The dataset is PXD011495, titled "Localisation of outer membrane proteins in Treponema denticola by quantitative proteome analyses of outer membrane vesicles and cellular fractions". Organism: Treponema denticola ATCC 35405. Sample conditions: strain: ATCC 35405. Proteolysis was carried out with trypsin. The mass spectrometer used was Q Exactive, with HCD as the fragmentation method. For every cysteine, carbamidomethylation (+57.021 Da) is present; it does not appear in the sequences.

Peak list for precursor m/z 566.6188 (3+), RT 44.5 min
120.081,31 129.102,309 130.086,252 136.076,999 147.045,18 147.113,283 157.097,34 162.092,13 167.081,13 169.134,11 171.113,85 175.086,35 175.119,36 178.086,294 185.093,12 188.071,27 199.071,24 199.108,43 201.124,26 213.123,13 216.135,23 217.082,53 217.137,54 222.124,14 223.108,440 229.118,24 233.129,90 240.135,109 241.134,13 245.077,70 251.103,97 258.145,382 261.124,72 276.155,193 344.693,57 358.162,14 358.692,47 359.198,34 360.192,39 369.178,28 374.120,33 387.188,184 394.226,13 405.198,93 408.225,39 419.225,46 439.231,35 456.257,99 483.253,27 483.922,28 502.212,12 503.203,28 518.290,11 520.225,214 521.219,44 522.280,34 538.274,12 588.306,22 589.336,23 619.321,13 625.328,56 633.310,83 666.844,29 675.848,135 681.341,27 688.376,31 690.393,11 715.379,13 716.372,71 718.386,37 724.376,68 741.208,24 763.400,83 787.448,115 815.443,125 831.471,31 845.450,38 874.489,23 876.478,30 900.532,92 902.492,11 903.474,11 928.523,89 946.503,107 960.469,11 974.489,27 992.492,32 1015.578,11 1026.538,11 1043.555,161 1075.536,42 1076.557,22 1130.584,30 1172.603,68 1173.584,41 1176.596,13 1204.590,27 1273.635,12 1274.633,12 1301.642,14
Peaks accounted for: 147.113 y1 +K; 276.155 y2 +E; 405.198 y3 +E; 520.225 y4 +D; 633.310 y5 +L; 992.492 y8 +PYV; 625.328 y10(2+) +TR; 675.848 y11(2+) +T; 724.376 y12(2+) +P; 483.253 y12(3+); 251.103 b2 +YS; 129.102 y1-H2O; 130.086 y1-NH3; 258.145 y2-H2O; 387.188 y3-H2O; 502.212 y4-H2O; 503.203 y4-NH3; 974.489 y8-H2O; 1130.584 y9-H2O; 666.844 y11-H2O(2+); 223.108 a2; 157.097 internal SP-CO; 167.081 internal SP-H2O; 171.113 internal PT-CO; 185.093 internal SP; 199.108 internal PT; 201.124 internal LD-CO; 217.082 internal DE-CO; 229.118 internal LD; 233.129 internal PY-CO; 245.077 internal DE; 261.124 internal PY; 358.162 internal LDE; 360.192 internal PYV; 374.120 internal DEE; 456.257 internal PTTR; 588.306 internal PYVLD; 716.372 internal PTTRPY; 136.076 immonium Y
Peptide: YSPTTRPYVLDEEK
Conf.: almost certain, 99%
Lower-ranked matches: -
Mods: none | Intensity explained: 65% | Bonds covered: 9 of 13 | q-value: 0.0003 | Neutral mass: 1696.835 Da